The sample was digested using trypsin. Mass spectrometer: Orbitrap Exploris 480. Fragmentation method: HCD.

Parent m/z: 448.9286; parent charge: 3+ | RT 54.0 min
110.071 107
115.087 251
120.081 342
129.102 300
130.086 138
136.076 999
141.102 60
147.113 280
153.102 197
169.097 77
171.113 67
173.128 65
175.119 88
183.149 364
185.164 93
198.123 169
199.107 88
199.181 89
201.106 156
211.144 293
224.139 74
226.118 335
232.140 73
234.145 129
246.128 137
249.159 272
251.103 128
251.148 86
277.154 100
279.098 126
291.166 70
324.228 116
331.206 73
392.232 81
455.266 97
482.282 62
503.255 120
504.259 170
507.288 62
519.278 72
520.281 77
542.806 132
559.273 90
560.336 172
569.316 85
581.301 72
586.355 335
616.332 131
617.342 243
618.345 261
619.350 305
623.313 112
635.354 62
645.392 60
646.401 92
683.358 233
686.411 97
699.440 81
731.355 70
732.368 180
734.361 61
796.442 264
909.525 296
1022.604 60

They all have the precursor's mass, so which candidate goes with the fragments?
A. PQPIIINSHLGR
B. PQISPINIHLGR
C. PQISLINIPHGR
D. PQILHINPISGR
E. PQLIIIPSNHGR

Chosen: A (PQPIIINSHLGR). Ion types: b and y; matched: 11 for A, 5 for B, 4 for C, 4 for D and 4 for E.

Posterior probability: 0.99
Labelled peaks: 175.119 (y1); 232.140 (y2); 482.282 (y4); 569.316 (y5); 683.358 (y6); 796.442 (y7); 909.525 (y8); 455.266 (y8(2+)); 1022.604 (y9); 560.336 (y10(2+)); 226.118 (b2); 645.392 (b6-NH3); 198.123 (a2); 324.228 (internal PII); 110.071 (imm. H)